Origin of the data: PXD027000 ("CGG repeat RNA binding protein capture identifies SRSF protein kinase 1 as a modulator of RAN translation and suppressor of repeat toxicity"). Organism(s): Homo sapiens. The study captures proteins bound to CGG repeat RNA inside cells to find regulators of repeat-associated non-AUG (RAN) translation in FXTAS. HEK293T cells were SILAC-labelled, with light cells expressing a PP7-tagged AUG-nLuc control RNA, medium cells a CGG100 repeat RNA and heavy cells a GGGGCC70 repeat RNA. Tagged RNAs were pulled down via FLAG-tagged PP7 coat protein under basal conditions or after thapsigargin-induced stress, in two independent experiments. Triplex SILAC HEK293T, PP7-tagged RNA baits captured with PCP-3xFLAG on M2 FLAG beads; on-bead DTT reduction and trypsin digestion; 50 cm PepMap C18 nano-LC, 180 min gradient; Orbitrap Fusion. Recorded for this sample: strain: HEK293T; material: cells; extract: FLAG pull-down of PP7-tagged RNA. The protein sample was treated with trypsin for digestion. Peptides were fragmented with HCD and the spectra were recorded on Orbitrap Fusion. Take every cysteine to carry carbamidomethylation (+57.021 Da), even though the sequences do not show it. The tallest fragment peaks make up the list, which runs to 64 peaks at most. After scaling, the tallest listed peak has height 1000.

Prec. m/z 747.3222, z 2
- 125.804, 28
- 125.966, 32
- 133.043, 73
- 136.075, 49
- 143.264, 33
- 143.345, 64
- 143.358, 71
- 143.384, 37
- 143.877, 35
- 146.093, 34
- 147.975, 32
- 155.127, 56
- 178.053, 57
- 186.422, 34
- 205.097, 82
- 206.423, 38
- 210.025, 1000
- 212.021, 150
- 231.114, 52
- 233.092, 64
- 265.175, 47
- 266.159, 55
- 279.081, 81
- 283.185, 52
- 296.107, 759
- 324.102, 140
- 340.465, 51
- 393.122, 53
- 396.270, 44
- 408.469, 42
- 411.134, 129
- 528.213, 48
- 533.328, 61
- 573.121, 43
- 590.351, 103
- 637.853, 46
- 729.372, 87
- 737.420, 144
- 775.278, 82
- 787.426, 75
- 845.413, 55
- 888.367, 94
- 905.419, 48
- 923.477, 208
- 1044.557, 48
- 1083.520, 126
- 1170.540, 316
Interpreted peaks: a(1) 133.043; immonium Y 136.075; y(1) 155.127; int FG 205.097; y(2)-H2O 265.175; y(2)-NH3 266.159; y(2) 283.185; a(2) 296.107; b(2) 324.102; b(3)-H2O 393.122; y(3) 396.270; b(3) 411.134; y(4) 533.328; y(5) 590.351; y(6) 737.420; y(8) 923.477; y(9) 1083.520; y(10) 1170.540
Candidate: CYSCGEFGHIQK[Label:13C(6)15N(2)] (99%)
Monoisotopic mass: 1492.6319 Da; Precursor error: -1.4 ppm; Matched intensity: 49%; Protein match: CCHC-type zinc finger nucleic acid binding protein (CNBP, P62633); Position in protein: 119-130; Species: Homo sapiens; Precursor neutral mass: 1492.630 Da